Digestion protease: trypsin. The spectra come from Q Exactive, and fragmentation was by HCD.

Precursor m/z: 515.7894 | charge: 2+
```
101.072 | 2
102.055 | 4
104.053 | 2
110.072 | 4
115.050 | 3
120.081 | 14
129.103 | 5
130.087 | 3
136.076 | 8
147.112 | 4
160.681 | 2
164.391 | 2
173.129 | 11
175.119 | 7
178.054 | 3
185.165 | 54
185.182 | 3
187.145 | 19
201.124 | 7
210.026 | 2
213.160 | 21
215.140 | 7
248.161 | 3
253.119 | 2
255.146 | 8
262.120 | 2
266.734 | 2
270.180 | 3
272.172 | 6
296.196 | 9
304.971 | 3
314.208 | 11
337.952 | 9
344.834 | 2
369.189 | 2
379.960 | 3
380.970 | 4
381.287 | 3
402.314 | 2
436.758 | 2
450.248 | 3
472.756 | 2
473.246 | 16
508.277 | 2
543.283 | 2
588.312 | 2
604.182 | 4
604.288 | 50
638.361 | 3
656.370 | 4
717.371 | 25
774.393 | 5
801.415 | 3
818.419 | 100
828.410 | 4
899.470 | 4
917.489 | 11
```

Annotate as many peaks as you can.
y1 at 175.12; y2 at 272.17; y4 at 473.25; y5 at 604.29; y6 at 717.37; y7 at 818.42; y8 at 917.49; b2 at 213.16; b3 at 314.21; y2-NH3 at 255.15; y3-NH3 at 369.19; y8-H2O at 899.47; b3-H2O at 296.20; a2 at 185.17; int VT-CO at 173.13; int TI-CO at 187.15; int VT at 201.12; int TI at 215.14; Imm-M at 104.05

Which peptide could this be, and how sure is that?
IVTIMSNPR (confidence 0.99)

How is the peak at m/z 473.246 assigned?
m/z 473.246 represents y4, namely the last 4 residues (SNPR), charge 1+.

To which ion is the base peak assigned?
The signal at m/z 818.419 is annotated y7: the last 7 residues (TIMSNPR), charge 1+.